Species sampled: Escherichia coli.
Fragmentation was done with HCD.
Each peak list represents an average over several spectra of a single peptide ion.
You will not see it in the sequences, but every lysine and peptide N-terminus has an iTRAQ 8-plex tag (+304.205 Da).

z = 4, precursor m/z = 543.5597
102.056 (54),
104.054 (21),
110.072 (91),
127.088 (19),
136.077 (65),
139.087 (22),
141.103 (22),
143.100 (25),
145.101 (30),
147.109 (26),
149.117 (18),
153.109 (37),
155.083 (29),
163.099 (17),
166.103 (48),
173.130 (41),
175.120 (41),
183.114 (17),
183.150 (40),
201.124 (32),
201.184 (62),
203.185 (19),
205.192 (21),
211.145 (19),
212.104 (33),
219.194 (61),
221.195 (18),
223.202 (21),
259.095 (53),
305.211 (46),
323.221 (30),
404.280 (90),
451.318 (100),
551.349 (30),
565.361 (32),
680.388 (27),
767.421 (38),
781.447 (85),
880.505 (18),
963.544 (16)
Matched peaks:
451.318	y1
565.361	y2
680.388	y3
767.421	y4
404.280	b1
551.349	b2
781.447	b4
880.505	b5
963.544	b6-H2O
212.104	int(GGP)
102.056	E immonium
305.211	intact tag
Proposed peptides:
1) VFTEVTVGGPLSN[+0.9840]NK (very likely)
2) VFTEVTVGGPLSNN[+0.9840]K (long shot)
Molecular formula: C83[13C]14H159N23[15N]2O30; Explained intensity: 38%; Bond coverage: 8 of 14; Residues whose order the peaks leave open: T3-E4, T6-L11